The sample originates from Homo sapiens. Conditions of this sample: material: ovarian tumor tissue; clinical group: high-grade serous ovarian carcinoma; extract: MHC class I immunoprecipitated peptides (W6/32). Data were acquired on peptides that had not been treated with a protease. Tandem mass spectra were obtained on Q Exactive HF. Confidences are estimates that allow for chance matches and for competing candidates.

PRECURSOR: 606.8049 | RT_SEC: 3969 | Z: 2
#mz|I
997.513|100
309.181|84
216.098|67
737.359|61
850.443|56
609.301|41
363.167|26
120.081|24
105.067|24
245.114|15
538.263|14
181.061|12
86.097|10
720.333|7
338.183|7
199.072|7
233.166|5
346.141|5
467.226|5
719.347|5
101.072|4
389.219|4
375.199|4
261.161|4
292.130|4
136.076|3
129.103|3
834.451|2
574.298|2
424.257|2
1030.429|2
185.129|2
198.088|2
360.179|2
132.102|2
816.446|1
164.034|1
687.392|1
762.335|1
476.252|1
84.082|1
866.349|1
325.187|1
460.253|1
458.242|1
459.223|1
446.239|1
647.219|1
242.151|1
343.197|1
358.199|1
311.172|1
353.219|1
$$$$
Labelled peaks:
  338.18 y2 +RY
  467.23 y3 +E
  538.26 y4 +A
  609.30 y5 +A
  737.36 y6 +Q
  850.44 y7 +L
  997.51 y8 +F
  216.10 b2 +SQ
  363.17 b3 +F
  476.25 b4 +L
  719.35 y6-H2O
  720.33 y6-NH3
  360.18 y6-H2O²⁺
  198.09 b2-H2O
  199.07 b2-NH3
  346.14 b3-NH3
  458.24 b4-H2O
  459.22 b4-NH3
  233.17 int. FL-CO
  242.15 int. LQ
  261.16 int. FL
  389.22 int. QFL
  460.25 int. FLQA
  86.10 L/I immonium
  101.07 Q immonium
  120.08 F immonium
  136.08 Y immonium
Match: SQFLQAAERY
Assignment confidence: very strong
Runners-up: nothing close
PTMs: none | Calculated monoisotopic mass: 1211.5935 Da | Share of listed intensity explained: 73% | Bonds covered: 7 of 9 | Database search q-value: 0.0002 | Measured neutral mass: 1211.595 Da